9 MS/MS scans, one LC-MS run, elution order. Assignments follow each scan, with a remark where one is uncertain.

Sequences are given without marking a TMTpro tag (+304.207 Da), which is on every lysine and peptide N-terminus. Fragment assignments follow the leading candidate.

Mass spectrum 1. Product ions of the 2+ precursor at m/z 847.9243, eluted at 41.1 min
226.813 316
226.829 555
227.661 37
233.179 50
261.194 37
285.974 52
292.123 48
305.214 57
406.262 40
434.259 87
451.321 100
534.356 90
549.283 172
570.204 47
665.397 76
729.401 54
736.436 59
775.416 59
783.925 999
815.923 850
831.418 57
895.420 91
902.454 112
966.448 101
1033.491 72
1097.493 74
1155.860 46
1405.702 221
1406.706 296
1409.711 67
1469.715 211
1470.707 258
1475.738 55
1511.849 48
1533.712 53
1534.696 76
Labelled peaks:
* 305.214 = whole tag
* 406.262 = a1
* 434.259 = b1
* 451.321 = y1
* 534.356 = y2-CH4SO
* 549.283 = b2
* 665.397 = y3-CH4SO
* 729.401 = y3
* 736.436 = y4-CH4SO
* 815.923 = precursor-CH4SO^2
* 831.418 = b5-CH4SO
* 895.420 = b5
* 902.454 = b6-CH4SO
* 966.448 = b6
* 1033.491 = b7-CH4SO
* 1097.493 = b7
Possible identities:
* EDM[Oxidation]QAAMM[Oxidation]K: 80%
* EDM[Oxidation]QAAM[Oxidation]MK: 10%
Source protein: Peptidyl-prolyl cis-trans isomerase (fkpA, Q6MK44)
Protein positions: 74-82
Species: Bdellovibrio bacteriovorus
Measured neutral mass: 1693.834 Da

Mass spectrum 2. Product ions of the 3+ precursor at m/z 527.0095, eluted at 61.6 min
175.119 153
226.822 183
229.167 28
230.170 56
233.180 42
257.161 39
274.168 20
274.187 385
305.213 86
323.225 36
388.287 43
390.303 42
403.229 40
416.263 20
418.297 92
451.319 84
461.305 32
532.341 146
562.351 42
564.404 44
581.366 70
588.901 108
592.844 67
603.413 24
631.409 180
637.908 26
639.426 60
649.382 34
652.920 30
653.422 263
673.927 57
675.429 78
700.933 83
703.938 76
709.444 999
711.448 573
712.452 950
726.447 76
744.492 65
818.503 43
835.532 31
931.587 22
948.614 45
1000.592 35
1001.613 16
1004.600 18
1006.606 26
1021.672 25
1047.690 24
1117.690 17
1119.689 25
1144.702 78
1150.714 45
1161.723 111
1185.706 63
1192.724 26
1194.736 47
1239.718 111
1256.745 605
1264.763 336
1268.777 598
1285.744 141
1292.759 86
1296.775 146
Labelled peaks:
* 175.119 = y1
* 257.161 = y2-NH3
* 274.187 = y2
* 305.213 = whole tag
* 390.303 = a1
* 403.229 = y3
* 418.297 = b1
* 532.341 = b2
* 581.366 = y7^2
* 588.901 = b5^2
* 603.413 = a3
* 631.409 = b3
* 653.422 = b6^2
* 744.492 = b4
* 818.503 = y4-NH3
* 835.532 = y4
* 931.587 = y5-NH3
* 948.614 = y5
* 1047.690 = y6
* 1144.702 = y7-NH3
* 1161.723 = y7
Possible identities:
* INVIKEVR: 99%
Molecular formula: C59[13C]14H129N15[15N]4O18
Theoretical neutral mass: 1578.0114 Da
Mass error: -3.0 ppm
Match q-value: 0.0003
Source protein: Large ribosomal subunit protein bL12 (rplL, Q6MJ06)
Protein positions: 68-75
Species: Bdellovibrio bacteriovorus
Measured neutral mass: 1578.007 Da

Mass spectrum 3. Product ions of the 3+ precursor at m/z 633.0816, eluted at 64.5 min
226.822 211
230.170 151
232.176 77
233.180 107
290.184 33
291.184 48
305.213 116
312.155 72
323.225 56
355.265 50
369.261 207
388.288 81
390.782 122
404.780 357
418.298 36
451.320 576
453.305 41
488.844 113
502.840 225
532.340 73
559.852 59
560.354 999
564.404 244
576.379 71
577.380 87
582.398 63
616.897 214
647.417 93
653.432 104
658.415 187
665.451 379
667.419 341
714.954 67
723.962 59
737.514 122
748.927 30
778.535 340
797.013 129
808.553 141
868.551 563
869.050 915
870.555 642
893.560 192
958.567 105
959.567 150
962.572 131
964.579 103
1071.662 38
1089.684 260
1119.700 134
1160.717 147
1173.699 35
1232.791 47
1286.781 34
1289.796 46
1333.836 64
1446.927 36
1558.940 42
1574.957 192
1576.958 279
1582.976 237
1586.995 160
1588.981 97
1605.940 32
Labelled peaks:
* 305.213 = whole tag
* 312.155 = int. PVD
* 369.261 = b1^2
* 404.780 = b2^2
* 451.320 = y1
* 453.305 = b3^2
* 502.840 = b4^2
* 560.354 = b5^2
* 564.404 = y2
* 616.897 = b6^2
* 658.415 = b7-H2O^2
* 665.451 = y3
* 667.419 = b7^2
* 714.954 = b8-H2O^2
* 723.962 = b8^2
* 737.514 = b1
* 778.535 = y4
* 808.553 = b2
* 893.560 = y5
* 1071.662 = y7-H2O
* 1089.684 = y7
* 1119.700 = b5
* 1160.717 = y8
* 1232.791 = b6
* 1333.836 = b7
* 1446.927 = b8
Possible identities:
* KAPVDITIK: 99%
Molecular formula: C69[13C]21H156N14[15N]6O22
Theoretical neutral mass: 1896.2230 Da
Mass error: +0.0 ppm
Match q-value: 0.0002
Source protein: Phenylalanine--tRNA ligase beta subunit (pheT, Q6MMJ1)
Protein positions: 407-415
Species: Bdellovibrio bacteriovorus
Measured neutral mass: 1896.223 Da

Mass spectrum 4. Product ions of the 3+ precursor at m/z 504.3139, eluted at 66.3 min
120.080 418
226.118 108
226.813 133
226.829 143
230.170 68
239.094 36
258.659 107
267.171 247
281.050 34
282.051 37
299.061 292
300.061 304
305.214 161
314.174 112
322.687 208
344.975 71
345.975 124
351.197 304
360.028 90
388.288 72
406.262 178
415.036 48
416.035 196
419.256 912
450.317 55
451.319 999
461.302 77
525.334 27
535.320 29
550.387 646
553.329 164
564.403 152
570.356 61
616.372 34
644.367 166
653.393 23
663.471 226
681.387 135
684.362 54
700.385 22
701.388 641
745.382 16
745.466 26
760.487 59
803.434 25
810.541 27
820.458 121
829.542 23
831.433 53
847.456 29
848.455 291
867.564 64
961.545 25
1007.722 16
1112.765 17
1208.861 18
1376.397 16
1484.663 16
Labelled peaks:
* 120.080 = Imm-F
* 226.118 = int. PQ
* 305.214 = whole tag
* 419.256 = b1
* 451.319 = y1
* 550.387 = y2
* 616.372 = a3
* 644.367 = b3
* 663.471 = y3
* 684.362 = b4-NH3
* 701.388 = b4
* 810.541 = y4
* 820.458 = a5
* 831.433 = b5-NH3
* 848.455 = b5
* 867.564 = y5
* 961.545 = b6
Possible identities:
* NPQGFLVK: 99%
Molecular formula: C58[13C]14H117N13[15N]4O17
Theoretical neutral mass: 1509.9164 Da
Mass error: +2.3 ppm
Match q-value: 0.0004
Source protein: DUF2066 domain-containing protein (Bd2077, Q6MLD5)
Protein positions: 159-166
Species: Bdellovibrio bacteriovorus
Measured neutral mass: 1509.920 Da

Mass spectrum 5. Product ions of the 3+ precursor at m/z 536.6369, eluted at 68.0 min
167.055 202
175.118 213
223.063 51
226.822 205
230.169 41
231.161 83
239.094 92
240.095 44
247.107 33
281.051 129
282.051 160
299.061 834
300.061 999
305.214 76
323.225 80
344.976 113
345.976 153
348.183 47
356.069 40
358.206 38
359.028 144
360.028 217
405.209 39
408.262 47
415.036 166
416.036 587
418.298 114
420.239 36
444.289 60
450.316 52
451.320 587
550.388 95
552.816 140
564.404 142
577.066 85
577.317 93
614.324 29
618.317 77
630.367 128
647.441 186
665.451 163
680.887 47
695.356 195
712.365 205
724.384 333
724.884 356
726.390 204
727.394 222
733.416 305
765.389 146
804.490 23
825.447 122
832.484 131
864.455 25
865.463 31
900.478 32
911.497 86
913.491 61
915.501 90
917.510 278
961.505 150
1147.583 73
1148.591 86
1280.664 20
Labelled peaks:
* 175.118 = y1
* 231.161 = b1^2
* 305.214 = whole tag
* 405.209 = y3
* 552.816 = b6^2
* 618.317 = y5
* 630.367 = b2-NH3
* 765.389 = y6
* 864.455 = y7
* 961.505 = y8
* 1147.583 = y9
* 1148.591 = y9 13C
Possible identities:
* RWPVFNVTER: 90%
Molecular formula: C68[13C]7H115N19[15N]2O18
Theoretical neutral mass: 1606.8905 Da
Mass error: -1.0 ppm
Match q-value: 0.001
Source protein: Putative pyruvate, phosphate dikinase regulatory protein (Bd1093, Q6MNY2)
Protein positions: 247-256
Species: Bdellovibrio bacteriovorus
Measured neutral mass: 1606.889 Da

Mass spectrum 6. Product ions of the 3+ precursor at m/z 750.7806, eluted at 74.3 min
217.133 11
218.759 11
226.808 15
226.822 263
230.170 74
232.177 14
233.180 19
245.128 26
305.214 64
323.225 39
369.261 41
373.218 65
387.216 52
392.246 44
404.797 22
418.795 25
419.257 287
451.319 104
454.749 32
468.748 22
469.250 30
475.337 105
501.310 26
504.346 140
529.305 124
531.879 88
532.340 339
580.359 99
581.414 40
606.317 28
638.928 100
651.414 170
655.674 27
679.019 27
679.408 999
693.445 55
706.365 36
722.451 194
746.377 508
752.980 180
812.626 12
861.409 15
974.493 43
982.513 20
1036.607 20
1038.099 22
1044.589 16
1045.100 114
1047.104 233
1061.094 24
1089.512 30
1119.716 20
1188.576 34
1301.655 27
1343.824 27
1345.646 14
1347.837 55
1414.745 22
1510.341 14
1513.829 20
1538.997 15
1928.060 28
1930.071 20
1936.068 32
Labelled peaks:
* 305.214 = whole tag
* 369.261 = b1^2
* 418.795 = b2^2
* 475.337 = b3^2
* 531.879 = b4^2
* 581.414 = b5^2
* 638.928 = b6^2
* 746.377 = y7
* 752.980 = b8^2
* 861.409 = y8
* 974.493 = y9
* 1089.512 = y10
* 1188.576 = y11
* 1301.655 = y12
* 1414.745 = y13
* 1513.829 = y14
Possible identities:
* KVLLVDLDPQSSATR: 99%
Molecular formula: C87[13C]14H174N22[15N]4O30
Theoretical neutral mass: 2249.3240 Da
Mass error: -1.8 ppm
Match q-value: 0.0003
Source protein: Chromosome partitioning protein ParA (B9G79_07560, A0A1Z3N7K3)
Protein positions: 33-47
Species: Bdellovibrio bacteriovorus
Measured neutral mass: 2249.320 Da

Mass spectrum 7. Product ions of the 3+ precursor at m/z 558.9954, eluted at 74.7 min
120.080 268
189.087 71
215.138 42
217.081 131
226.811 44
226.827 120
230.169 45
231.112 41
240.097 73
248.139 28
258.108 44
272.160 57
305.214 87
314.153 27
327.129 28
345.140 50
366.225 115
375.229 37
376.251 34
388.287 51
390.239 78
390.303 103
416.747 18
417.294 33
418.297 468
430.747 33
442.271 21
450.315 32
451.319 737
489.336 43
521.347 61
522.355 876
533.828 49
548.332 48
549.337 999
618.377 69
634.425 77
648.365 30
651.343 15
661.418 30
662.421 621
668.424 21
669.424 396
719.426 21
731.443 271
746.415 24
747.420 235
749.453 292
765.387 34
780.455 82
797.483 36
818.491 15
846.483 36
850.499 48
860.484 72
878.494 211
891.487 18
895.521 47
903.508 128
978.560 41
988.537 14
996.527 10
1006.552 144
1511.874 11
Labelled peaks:
* 120.080 = Imm-F
* 189.087 = int. SE-CO
* 217.081 = int. SE
* 240.097 = int. EQ-H2O
* 258.108 = int. EQ
* 305.214 = whole tag
* 327.129 = int. SEQ-H2O
* 345.140 = int. SEQ
* 390.303 = a1
* 418.297 = b1
* 451.319 = y1
* 521.347 = a2
* 522.355 = y2
* 549.337 = b2
* 634.425 = a3
* 662.421 = b3
* 669.424 = y3
* 731.443 = b4-H2O
* 749.453 = b4
* 780.455 = y4-NH3
* 797.483 = y4
* 850.499 = a5
* 860.484 = b5-H2O
* 878.494 = b5
* 978.560 = a6
* 988.537 = b6-H2O
* 996.527 = y6-NH3
* 1006.552 = b6
Possible identities:
* IMISEQFAK: 99%
Molecular formula: C64[13C]14H129N13[15N]4O20S
Theoretical neutral mass: 1673.9672 Da
Mass error: -1.7 ppm
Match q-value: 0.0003
Source protein: Outer membrane protein (Bd1408, Q6MN54)
Protein positions: 417-425
Species: Bdellovibrio bacteriovorus
Measured neutral mass: 1673.964 Da

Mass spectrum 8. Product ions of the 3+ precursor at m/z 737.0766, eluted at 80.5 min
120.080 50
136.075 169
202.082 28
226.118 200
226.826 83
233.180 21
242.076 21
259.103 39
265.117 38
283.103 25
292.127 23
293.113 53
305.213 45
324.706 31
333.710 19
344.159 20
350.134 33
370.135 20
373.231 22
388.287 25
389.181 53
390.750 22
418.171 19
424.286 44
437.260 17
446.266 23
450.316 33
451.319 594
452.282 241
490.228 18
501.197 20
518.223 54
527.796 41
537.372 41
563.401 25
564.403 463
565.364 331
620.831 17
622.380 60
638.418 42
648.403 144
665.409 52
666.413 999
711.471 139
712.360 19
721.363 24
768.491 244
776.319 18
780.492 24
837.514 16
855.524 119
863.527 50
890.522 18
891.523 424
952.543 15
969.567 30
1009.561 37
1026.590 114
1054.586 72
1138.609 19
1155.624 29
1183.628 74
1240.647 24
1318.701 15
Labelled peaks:
* 120.080 = Imm-F
* 136.075 = Imm-Y
* 202.082 = int. NS
* 226.118 = int. PQ
* 259.103 = int. GNS
* 265.117 = int. YE-CO
* 292.127 = int. QY
* 293.113 = int. YE
* 305.213 = whole tag
* 350.134 = int. YEG
* 389.181 = int. PQY
* 424.286 = a1
* 451.319 = y1
* 452.282 = b1
* 490.228 = int. TPQY
* 518.223 = int. PQYE
* 537.372 = a2
* 564.403 = y2
* 565.364 = b2
* 638.418 = a3
* 648.403 = b3-H2O
* 666.413 = b3
* 711.471 = y3
* 768.491 = y4
* 837.514 = y5-H2O
* 855.524 = y5
* 863.527 = a5
* 891.523 = b5
* 952.543 = y6-NH3
* 969.567 = y6
* 1009.561 = y7-NH3
* 1026.590 = y7
* 1054.586 = b6
* 1138.609 = y8-NH3
* 1155.624 = y8
* 1183.628 = b7
* 1240.647 = b8
* 1318.701 = y9
Possible identities:
* FITPQYEGNSGFLK: 99%
Molecular formula: C91[13C]14H159N19[15N]4O28
Theoretical neutral mass: 2208.2076 Da
Mass error: +0.2 ppm
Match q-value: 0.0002
Source protein: Secreted protein (Bd3572, Q6MHH2)
Protein positions: 47-60
Species: Bdellovibrio bacteriovorus
Measured neutral mass: 2208.208 Da

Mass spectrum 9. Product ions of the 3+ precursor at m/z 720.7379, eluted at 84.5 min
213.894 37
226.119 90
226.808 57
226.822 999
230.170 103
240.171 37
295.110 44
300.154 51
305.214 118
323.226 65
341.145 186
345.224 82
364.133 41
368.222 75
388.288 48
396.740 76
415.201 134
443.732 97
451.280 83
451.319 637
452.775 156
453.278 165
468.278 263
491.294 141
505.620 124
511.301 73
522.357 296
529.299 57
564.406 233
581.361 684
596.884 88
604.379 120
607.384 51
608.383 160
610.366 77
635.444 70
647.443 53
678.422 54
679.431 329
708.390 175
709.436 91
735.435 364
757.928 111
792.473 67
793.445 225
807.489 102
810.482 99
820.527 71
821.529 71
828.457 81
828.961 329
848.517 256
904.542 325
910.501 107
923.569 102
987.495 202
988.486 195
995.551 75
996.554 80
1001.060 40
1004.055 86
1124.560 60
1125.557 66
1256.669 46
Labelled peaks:
* 305.214 = whole tag
* 341.145 = int. PQD
* 415.201 = int. PGIM[Oxidation]
* 451.319 = y1
* 452.775 = y5^2
* 453.278 = y5^2 13C
* 468.278 = b1
* 564.406 = y2
* 581.361 = b2
* 678.422 = b3
* 679.431 = y3
* 735.435 = b4
* 807.489 = y4
* 820.527 = a5
* 821.529 = a5 13C
* 848.517 = b5
* 904.542 = y5
* 995.551 = b6
* 996.554 = b6 13C
* 1256.669 = b8
Possible identities:
* YLPGIM[Oxidation]FNPQDIK: 99%
Molecular formula: C88[13C]14H160N18[15N]4O26S
Theoretical neutral mass: 2159.1946 Da
Mass error: -1.3 ppm
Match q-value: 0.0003
Source protein: SCO1/SenC family protein (Bd0285, Q6MR16)
Protein positions: 208-220
Species: Bdellovibrio bacteriovorus
Measured neutral mass: 2159.192 Da

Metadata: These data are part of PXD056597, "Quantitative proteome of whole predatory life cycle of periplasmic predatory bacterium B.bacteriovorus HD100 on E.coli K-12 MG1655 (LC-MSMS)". Sample species: Bdellovibrio bacteriovorus HD100. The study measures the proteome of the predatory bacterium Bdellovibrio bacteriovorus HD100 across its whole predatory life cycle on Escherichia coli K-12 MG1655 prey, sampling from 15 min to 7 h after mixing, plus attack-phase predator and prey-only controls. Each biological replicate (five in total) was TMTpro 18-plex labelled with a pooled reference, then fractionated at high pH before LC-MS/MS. The protease used was trypsin. Acquired on Orbitrap Fusion Lumos.